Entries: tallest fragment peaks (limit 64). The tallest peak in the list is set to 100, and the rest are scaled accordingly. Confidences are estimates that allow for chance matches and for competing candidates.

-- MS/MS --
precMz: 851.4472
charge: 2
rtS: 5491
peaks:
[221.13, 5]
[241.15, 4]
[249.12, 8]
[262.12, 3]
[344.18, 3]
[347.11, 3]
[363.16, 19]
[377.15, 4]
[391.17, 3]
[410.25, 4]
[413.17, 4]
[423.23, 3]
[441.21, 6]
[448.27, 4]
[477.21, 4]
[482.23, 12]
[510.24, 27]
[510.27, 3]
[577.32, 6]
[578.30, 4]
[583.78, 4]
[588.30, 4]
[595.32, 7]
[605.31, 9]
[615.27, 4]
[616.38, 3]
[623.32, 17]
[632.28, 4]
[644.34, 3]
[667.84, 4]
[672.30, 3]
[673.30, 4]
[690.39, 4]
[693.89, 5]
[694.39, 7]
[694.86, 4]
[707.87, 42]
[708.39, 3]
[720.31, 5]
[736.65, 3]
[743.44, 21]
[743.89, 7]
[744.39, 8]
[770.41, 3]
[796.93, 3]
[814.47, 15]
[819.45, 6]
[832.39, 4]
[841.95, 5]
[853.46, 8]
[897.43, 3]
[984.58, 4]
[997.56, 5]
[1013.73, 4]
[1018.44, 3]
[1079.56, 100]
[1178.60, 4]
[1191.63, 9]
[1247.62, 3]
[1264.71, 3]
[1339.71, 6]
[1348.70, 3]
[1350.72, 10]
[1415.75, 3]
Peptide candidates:
1. TFNFLPEYLESTLK (90%)
Intensity explained: 49%; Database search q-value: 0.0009; Precursor neutral mass: 1700.880 Da
Peak annotations: 448.27 -> y4+, 577.32 -> y5+, 690.39 -> y6+, 853.46 -> y7+, 1079.56 -> y9+, 1339.71 -> y11+, 249.12 -> b2+, 363.16 -> b3+, 510.24 -> b4+, 623.32 -> b5+, 588.30 -> y10-NH3++, 605.31 -> b5-H2O+, 832.39 -> b7-NH3+, 221.13 -> a2+, 482.23 -> a4+, 595.32 -> a5+, 262.12 -> FN internal, 632.28 -> PEYLE internal

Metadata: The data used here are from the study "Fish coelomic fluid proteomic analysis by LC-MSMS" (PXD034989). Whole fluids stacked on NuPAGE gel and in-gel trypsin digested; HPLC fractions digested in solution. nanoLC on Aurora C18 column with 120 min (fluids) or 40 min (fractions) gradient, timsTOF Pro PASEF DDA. Digest: trypsin. Data were collected on timsTOF Pro.